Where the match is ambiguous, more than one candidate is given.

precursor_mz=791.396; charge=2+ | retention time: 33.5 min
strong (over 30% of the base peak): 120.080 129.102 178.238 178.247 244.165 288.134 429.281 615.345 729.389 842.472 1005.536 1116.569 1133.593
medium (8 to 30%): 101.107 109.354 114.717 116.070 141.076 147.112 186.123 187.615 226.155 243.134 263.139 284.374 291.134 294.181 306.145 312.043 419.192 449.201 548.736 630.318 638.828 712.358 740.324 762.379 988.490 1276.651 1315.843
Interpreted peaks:
m/z 147.11: y1
m/z 244.17: y2
m/z 429.28: y4
m/z 615.35: y6
m/z 729.39: y7
m/z 842.47: y8
m/z 1005.54: y9
m/z 1133.59: y10
m/z 1276.65: y11
m/z 638.83: y11++
m/z 712.36: y12++
m/z 306.15: b3
m/z 449.20: b4
m/z 740.32: b6
m/z 129.10: y1-H2O
m/z 226.16: y2-H2O
m/z 1116.57: y10-NH3
m/z 630.32: y11-NH3++
m/z 288.13: b3-H2O
m/z 186.12: int GK
m/z 263.14: int FE[Methyl]-CO
m/z 291.13: int FE[Methyl]
m/z 419.19: int FE[Methyl]Q
m/z 101.11: Imm-K
m/z 120.08: Imm-F
Peptide: ASFE[Methyl]QYLNGEGKPK (fairly confident)
Modified residues: methylation on E4 | Chemical formula: C71H108N18O23 | Measured neutral mass: 1580.777 Da | Stretches of unproven order: A1-S2, G9-E10, G11-K12

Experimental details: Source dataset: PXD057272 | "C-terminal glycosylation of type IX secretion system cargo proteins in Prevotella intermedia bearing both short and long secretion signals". Taxon: Prevotella intermedia ATCC 25611 = DSM 20706. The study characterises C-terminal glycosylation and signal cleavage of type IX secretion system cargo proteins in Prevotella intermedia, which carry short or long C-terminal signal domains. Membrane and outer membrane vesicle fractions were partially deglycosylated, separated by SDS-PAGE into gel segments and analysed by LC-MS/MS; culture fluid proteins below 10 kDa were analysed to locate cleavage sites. Experimental condition: strain: ATCC 25611; medium: brain-heart infusion and tryptic soy broth with hemin, vitamin K and cysteine; time: 24 h growth. The proteins had been digested by trypsin. The spectra come from Orbitrap Fusion Lumos, and fragmentation was by HCD.